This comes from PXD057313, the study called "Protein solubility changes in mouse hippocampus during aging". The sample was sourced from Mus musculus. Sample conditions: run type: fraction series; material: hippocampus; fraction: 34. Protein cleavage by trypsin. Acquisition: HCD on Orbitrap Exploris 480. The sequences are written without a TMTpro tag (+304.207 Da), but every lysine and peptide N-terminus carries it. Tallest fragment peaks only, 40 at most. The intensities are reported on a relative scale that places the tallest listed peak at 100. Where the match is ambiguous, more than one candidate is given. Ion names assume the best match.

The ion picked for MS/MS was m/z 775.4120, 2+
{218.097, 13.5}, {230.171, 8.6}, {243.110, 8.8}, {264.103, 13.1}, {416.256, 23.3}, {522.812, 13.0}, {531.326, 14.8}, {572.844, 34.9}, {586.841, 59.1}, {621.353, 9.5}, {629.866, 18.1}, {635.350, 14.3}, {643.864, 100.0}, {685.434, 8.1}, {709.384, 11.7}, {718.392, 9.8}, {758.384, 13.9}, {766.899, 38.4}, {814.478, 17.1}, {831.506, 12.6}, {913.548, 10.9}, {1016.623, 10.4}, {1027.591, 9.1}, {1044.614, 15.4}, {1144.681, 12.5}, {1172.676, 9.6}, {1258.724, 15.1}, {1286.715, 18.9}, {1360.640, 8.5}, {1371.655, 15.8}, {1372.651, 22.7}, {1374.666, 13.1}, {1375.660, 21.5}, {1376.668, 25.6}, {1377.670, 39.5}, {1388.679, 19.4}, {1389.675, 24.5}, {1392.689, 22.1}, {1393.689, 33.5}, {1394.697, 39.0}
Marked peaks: 243.110: internal NQ, 264.103: y2, 522.812: b6^2+, 586.841: b7^2+, 635.350: b8-17^2+, 643.864: b8^2+, 685.434: b3-17, 709.384: b9^2+, 766.899: precursor-17^2+, 814.478: b4-17, 831.506: b4, 913.548: b5-17, 1016.623: a6, 1027.591: b6-17, 1044.614: b6, 1144.681: a7, 1172.676: b7, 1258.724: a8, 1286.715: b8
Leading candidate: LRQEVNQNMN [99%]
Modifications: only the fixed ones
Theoretical neutral mass: 1548.8003 Da
Mass error: +5.9 ppm
Bond coverage: 5 of 9
Observed mass: 1548.809 Da